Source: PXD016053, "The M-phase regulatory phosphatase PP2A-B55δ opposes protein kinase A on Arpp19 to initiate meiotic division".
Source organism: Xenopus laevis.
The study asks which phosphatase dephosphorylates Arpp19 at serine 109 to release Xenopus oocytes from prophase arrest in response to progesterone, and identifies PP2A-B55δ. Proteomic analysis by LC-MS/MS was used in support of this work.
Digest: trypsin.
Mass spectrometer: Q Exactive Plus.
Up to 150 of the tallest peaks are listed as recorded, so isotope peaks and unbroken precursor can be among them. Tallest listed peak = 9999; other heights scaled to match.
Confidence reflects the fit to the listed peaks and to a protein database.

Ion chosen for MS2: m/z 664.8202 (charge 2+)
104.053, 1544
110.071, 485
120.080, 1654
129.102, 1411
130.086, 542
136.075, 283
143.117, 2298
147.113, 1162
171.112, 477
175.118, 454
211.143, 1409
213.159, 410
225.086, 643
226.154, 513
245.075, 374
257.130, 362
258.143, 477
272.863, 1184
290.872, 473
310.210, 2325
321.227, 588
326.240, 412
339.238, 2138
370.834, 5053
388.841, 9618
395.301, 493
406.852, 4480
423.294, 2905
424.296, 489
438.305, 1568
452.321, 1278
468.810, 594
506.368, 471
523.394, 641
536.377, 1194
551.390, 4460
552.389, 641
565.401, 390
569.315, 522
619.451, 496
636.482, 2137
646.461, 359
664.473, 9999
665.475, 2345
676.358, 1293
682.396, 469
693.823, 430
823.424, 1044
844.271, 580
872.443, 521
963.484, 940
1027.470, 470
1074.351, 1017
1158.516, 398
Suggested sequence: GIMGM(ox)FSQQSVK (very likely)
Elemental formula: C56H93N15O18S2 | Matched intensity: 17% | Bond coverage: 5 of 11 | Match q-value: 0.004 | Order not fixed by the main ion series: G1-I2, G4-M5, S7-V11
Annotated peaks:
104.053  immonium M
120.080  immonium F
129.102  y1-18
130.086  y1-17
143.117  a2
147.113  y1
171.112  b2
676.358  y6
823.424  y7
963.484  y9-64
1027.470  y9
1158.516  y10